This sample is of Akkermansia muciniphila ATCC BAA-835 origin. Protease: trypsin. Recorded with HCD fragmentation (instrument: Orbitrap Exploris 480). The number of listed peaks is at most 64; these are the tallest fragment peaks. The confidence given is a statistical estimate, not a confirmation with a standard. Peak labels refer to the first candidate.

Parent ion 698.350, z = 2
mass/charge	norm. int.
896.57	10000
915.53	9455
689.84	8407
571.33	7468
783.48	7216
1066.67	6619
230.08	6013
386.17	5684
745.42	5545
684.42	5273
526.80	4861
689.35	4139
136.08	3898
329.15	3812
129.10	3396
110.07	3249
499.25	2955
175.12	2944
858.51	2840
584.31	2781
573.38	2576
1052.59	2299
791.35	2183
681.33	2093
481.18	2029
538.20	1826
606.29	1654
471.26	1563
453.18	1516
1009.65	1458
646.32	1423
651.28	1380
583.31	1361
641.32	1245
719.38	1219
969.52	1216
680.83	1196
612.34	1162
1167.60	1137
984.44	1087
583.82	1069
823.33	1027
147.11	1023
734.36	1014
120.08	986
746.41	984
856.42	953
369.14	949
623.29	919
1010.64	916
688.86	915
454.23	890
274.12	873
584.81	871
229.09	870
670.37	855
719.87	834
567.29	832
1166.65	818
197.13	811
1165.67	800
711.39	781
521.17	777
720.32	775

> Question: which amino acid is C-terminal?
The residue is arginine (R).

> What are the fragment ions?
175.12 y1 +R, 573.38 y5, 745.42 y7 +GD, 858.51 y8 +I, 915.53 y9 +G, 1052.59 y10 +H, 526.80 y10^2, 1167.60 y11 +D, 584.31 y11^2, 641.32 y12^2 +N, 229.09 b2 +NN, 481.18 b4 +DH, 538.20 b5 +G, 651.28 b6 +I, 823.33 b8 +GD, 521.17 b5-NH3, 623.29 a6, 689.35 p-H2O^2, 689.84 p-NH3^2, 110.07 imm H

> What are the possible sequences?
NNDHGIGDLTALR [99%]
Likely interfering peptide: NDVGIIVLPNGRK (2+), giving 147.11 y1, 230.08 b2, 329.15 b3, 386.17 b4, 499.25 b5, 571.33 y5, 612.34 b6, 684.42 y6, 783.48 y7, 896.57 y8, 1009.65 y9, 1066.67 y10